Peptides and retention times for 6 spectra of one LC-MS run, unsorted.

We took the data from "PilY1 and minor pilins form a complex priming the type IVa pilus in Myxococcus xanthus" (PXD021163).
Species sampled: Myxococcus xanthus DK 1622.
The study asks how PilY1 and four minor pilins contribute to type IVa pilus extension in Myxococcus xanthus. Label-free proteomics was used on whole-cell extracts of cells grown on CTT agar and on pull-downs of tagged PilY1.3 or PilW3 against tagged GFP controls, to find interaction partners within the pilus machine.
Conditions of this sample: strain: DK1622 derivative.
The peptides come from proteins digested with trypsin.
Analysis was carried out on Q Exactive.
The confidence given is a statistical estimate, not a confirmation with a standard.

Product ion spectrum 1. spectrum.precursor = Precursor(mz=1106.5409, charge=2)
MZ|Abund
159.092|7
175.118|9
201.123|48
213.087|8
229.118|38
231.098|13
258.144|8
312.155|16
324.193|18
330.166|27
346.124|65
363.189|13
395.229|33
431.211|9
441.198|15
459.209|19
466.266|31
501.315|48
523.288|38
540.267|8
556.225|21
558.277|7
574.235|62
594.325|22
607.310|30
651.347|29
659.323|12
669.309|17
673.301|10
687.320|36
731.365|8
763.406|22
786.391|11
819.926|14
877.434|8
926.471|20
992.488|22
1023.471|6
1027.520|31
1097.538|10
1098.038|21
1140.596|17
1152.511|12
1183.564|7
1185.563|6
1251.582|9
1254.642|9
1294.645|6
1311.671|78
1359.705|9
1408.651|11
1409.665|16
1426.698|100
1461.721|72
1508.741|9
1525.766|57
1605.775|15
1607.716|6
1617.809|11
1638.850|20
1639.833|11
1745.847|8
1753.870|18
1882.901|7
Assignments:
363.19 y3 +SEK
607.31 y5 +PF
763.41 y6 +R
926.47 y7 +Y
1027.52 y8 +T
1140.60 y9 +L
1254.64 y10 +N
1311.67 y11 +G
1426.70 y12 +D
1525.77 y13 +V
1638.85 y14 +L
819.93 y14^2
1753.87 y15 +D
877.43 y15^2
1882.90 y16 +E
992.49 y17^2 +T
229.12 b2 +DI
330.17 b3 +T
459.21 b4 +E
574.24 b5 +D
687.32 b6 +L
786.39 b7 +V
1185.56 b11
1605.78 b14 +TYR
258.14 y2-H2O
1294.65 y11-NH3
1409.67 y12-NH3
1508.74 y13-NH3
312.16 b3-H2O
441.20 b4-H2O
556.23 b5-H2O
669.31 b6-H2O
201.12 a2
431.21 a4
659.32 a6
1097.54 parent-H2O^2
1098.04 parent-NH3^2
213.09 int. TE-H2O
231.10 int. TE
346.12 int. TED
Best hit: DITEDLVDGNLTYRPFSEK (99%)
RT: 78.9 min

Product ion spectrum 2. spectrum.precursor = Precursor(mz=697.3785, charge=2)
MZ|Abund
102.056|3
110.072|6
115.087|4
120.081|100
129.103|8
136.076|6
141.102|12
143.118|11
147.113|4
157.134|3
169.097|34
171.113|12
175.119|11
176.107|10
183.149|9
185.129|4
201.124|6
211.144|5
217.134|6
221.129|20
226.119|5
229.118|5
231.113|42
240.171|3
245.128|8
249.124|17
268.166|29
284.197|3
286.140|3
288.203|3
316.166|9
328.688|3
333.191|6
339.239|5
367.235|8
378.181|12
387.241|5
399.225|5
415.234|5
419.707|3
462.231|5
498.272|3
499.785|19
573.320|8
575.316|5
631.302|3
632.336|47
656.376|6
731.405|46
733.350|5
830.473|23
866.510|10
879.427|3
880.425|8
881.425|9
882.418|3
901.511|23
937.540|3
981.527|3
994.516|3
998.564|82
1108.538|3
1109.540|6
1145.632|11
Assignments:
175.12 y1 +R
333.19 y3 +AS
462.23 y4 +E
575.32 y5 +L
632.34 y6 +G
731.41 y7 +V
830.47 y8 +V
901.51 y9 +A
998.56 y10 +P
499.79 y10^2
1145.63 y11 +F
573.32 y11^2
249.12 b2 +FT
316.17 y3-NH3
231.11 b2-H2O
378.18 b3-H2O
221.13 a2
141.10 int. PA-CO
143.12 int. AV-CO
169.10 int. PA
171.11 int. AV
217.13 int. FP-CO
245.13 int. FP
268.17 int. PAV
367.24 int. PAVV
399.23 int. VGLE
415.23 int. FPAV
102.06 imm(E)
120.08 imm(F)
Best hit: FTFPAVVGLEASR (99%)
RT: 86.0 min

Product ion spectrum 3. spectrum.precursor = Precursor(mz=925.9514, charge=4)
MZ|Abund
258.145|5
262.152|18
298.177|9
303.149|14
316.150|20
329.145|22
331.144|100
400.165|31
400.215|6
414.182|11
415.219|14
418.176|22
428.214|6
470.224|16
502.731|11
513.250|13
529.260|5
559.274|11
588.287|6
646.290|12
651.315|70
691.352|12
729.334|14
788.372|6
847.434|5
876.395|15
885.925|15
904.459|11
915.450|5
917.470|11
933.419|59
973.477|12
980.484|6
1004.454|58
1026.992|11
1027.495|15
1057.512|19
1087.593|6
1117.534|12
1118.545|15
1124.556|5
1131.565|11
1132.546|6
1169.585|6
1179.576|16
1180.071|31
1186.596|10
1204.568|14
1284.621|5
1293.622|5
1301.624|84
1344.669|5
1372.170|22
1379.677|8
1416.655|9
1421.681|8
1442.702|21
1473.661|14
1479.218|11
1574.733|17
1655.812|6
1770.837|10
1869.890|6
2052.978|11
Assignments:
262.15 y2 +SR
729.33 y6
876.40 y7 +F
933.42 y8 +G
1004.45 y9 +A
502.73 y9^2
1117.53 y10 +L
559.27 y10^2
1204.57 y11 +S
1301.62 y12 +P
651.32 y12^2
1416.66 y13 +D
1473.66 y14 +G
1574.73 y15 +T
1770.84 y17 +PV
885.93 y17^2
2052.98 y20 +PNA
1026.99 y20^2
1179.58 y23^2 +PHA
1372.17 y27^2
1421.68 y28^2 +V
1057.51 y31^3 +DVN
331.14 b3 +C(+57.02)AV
418.18 b4 +S
646.29 b6 +ID
1655.81 b33^2
400.17 b4-H2O
513.25 b5-H2O
303.15 a3
258.15 int. AVS
298.18 int. PVT
316.15 int. SID
329.15 int. DVN
415.22 int. VSID
428.21 int. DVNV
470.22 int. PVTGD
588.29 int. PHAPNA
1027.50 y20^2 iso1
1118.55 y10 iso1
1180.07 y23^2 iso1
Best hit: C(+57.02)AVSIDVNVGTVQPHAPNAPVTGDPSLAGFNSHESR (99%)
RT: 68.7 min

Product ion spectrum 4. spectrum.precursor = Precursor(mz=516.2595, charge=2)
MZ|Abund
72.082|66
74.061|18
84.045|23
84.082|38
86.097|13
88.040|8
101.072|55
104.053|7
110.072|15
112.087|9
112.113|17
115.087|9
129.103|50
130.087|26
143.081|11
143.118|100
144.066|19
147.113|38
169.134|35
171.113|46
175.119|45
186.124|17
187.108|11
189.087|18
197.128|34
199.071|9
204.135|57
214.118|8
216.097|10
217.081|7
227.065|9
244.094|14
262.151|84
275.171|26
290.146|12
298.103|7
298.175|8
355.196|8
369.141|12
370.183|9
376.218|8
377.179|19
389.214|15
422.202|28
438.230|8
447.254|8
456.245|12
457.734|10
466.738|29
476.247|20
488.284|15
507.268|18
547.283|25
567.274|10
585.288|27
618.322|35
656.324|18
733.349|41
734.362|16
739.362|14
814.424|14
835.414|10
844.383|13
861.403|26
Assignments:
175.12 y1 +R
262.15 y2 +S
377.18 y3 +D
476.25 y4 +V
547.28 y5 +A
618.32 y6 +A
733.35 y7 +D
861.40 y8 +Q
171.11 b2 +AV
844.38 y8-NH3
422.20 y8-H2O^2
143.12 a2
72.08 imm(V)
84.05 imm(Q-NH3)
88.04 imm(D)
101.07 imm(Q)
112.09 imm(R-NH3)
Best hit: AVQDAAVDSR (99%)
RT: 11.2 min

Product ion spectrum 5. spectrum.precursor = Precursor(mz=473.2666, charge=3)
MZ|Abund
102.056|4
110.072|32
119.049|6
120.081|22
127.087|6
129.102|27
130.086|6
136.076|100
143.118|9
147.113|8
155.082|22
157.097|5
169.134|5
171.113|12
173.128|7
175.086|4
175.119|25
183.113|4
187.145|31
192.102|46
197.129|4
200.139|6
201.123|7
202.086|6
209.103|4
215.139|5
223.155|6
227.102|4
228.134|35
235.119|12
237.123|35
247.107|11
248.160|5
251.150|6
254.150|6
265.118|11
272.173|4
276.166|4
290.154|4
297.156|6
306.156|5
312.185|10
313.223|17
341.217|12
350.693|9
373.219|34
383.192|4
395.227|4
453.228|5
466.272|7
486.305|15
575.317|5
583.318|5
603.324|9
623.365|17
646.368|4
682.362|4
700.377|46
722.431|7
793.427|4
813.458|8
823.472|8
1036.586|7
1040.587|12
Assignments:
147.11 y1 +K
248.16 y2 +T
395.23 y3 +F
603.32 y5 +HA
700.38 y6 +P
350.69 y6^2
813.46 y7 +L
1040.59 y10 +GGL
265.12 b2 +YT
129.10 y1-H2O
130.09 y1-NH3
682.36 y6-H2O
247.11 b2-H2O
237.12 a2
143.12 int. LG-CO
171.11 int. LG
187.15 int. TL-CO
197.13 int. TL-H2O
209.10 int. HA
215.14 int. TL
228.13 int. LGG
235.12 int. PH
306.16 int. PHA
341.22 int. LGGL
110.07 imm(H)
120.08 imm(F)
136.08 imm(Y)
Best hit: YTLGGLLPHAFTK (99%)
RT: 72.7 min

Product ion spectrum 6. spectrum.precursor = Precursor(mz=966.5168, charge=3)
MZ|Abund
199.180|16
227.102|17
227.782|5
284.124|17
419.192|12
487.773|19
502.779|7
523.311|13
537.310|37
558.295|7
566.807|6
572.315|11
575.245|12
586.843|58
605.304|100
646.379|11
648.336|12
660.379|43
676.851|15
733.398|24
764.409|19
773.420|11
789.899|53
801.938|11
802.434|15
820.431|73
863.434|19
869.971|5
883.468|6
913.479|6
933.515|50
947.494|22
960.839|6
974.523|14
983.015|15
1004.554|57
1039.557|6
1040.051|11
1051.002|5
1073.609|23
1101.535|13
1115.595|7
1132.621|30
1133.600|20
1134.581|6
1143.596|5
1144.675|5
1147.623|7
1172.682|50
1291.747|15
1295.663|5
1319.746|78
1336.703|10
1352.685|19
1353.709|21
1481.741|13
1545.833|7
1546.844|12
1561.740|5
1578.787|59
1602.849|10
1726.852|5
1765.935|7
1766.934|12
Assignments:
605.30 y5
733.40 y6 +K
820.43 y7 +S
933.52 y8 +L
1004.55 y9 +A
502.78 y9^2
1132.62 y10 +Q
566.81 y10^2
1295.66 y11 +Y
648.34 y11^2
1352.69 y12 +G
676.85 y12^2
1481.74 y13 +E
1578.79 y14 +P
789.90 y14^2
863.43 y15^2 +F
764.41 b6
487.77 b8^2 +PL
1073.61 b9 +V
537.31 b9^2
1172.68 b10 +V
586.84 b10^2
1319.75 b11 +F
660.38 b11^2
1545.83 b13 +PE
773.42 b13^2
1602.85 b14 +G
801.94 b14^2
1765.94 b15 +Y
883.47 b15^2
947.49 b16^2 +Q
983.02 b17^2 +A
1039.56 b18^2 +L
1115.60 y10-NH3
558.30 y10-NH3^2
1353.71 b24-NH3^2
199.18 a2
1291.75 a11
960.84 parent-NH3^3
227.10 int. PE
284.12 int. PEG
575.25 int. PEGYQ
802.43 b14^2 iso1
1040.05 b18^2 iso1
1546.84 b13 iso1
1766.93 b15 iso1
Best hit: LLDEHRPLVVFPEGYQALSKPFGER (99%)
RT: 77.4 min